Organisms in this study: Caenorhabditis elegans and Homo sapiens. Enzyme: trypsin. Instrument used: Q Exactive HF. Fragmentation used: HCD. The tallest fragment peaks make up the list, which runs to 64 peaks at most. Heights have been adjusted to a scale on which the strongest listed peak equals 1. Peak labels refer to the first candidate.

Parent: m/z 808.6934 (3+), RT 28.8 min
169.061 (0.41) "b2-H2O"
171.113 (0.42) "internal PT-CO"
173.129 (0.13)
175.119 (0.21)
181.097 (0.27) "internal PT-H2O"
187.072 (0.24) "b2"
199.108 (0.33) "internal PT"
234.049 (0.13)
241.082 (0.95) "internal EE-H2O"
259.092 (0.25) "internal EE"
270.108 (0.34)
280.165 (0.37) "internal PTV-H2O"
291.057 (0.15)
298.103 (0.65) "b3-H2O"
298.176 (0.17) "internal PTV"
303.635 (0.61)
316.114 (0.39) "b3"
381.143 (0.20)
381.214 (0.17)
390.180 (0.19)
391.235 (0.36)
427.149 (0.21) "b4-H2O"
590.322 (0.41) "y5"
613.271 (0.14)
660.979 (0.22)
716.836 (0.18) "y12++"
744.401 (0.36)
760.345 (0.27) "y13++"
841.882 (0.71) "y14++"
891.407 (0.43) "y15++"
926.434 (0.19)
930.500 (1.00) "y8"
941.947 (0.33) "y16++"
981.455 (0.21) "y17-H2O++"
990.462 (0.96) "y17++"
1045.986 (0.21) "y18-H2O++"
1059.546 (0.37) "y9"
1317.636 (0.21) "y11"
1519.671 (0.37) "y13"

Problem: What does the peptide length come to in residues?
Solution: 21 residues long.

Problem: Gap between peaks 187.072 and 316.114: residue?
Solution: The spacing comes out at 129.042. That corresponds to glutamate (E), residue mass 129.043.

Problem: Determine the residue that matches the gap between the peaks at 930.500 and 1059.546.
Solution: The residue matching the gap of 129.046 is glutamate (E), residue mass 129.043.

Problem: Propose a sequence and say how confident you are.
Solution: EGEEPTVYSDEEEPKDESARK
Match confidence: 99%

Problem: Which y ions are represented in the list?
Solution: y5, y8, y9, y11, y12, y13, y14, y15, y16 and y17.